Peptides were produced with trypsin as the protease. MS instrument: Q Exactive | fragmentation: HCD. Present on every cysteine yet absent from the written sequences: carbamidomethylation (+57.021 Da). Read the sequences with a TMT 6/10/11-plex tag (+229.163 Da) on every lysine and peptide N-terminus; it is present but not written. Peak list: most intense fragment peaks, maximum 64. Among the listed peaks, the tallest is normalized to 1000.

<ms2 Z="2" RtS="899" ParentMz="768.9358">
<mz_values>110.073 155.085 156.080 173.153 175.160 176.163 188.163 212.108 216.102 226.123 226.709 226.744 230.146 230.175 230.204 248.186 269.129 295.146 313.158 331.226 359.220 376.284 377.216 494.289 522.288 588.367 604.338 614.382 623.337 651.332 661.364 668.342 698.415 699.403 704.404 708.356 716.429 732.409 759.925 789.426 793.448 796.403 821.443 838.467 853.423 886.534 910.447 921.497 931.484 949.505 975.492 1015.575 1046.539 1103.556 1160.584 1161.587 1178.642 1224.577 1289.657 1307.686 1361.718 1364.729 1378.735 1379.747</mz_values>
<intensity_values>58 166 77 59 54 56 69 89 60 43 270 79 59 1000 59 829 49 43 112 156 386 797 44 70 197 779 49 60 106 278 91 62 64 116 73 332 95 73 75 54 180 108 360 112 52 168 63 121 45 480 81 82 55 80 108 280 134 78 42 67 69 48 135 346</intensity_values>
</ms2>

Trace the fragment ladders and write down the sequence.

Precursor neutral mass is 1535.857 Da (m/z 768.9358, charge state 2+).

With water plus a proton (19.018) as the starting point, the y ladder from the C-terminus reads:
y1 376.284: +357.266 = K(+229.16)
y3 588.367: +212.083 = a gap, perhaps D + P
y4 716.429: +128.062 = Q
y6 886.534: +170.105 = a gap, perhaps A + V, or G + L/I
y7 1015.575: +129.041 = E
y8 1178.642: +163.067 = Y
Final y -> MH+: 358.22 = E with the terminal +229.16

b ions read from the N-terminal end; the starting point is a proton (1.007):
b1 359.220: +358.213 = E with the terminal +229.16
b2 522.288: +163.068 = Y
b3 651.332: +129.044 = E
b4 708.356: +57.024 = G
b5 821.443: +113.087 = L/I
b6 949.505: +128.062 = Q
b8 1161.587: +212.082 = a gap, perhaps D + P
End of the b ladder to MH+ - H2O: 357.27 = K(+229.16)

Combined: EYEGLQ[212.082 Da]K. These steps give only the mass of each gap. L stands for leucine or isoleucine, which have the same mass.

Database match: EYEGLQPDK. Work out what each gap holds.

PD accounts for the 212.082 gap (calc. 212.080).
The whole peptide comes to 1535.824 Da, against 1535.857 measured.

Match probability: 99%
Peaks accounted for: 226.123: internal-QP, 230.175: whole tag, 331.226: a1, 359.220: b1, 376.284: y1, 494.289: a2, 522.288: b2, 588.367: y3, 623.337: a3, 651.332: b3, 698.415: y4-18, 699.403: y4-17, 708.356: b4, 716.429: y4, 759.925: parent-18^2, 793.448: a5, 821.443: b5, 886.534: y6, 921.497: a6, 931.484: b6-18, 949.505: b6, 1015.575: y7, 1161.587: b8, 1178.642: y8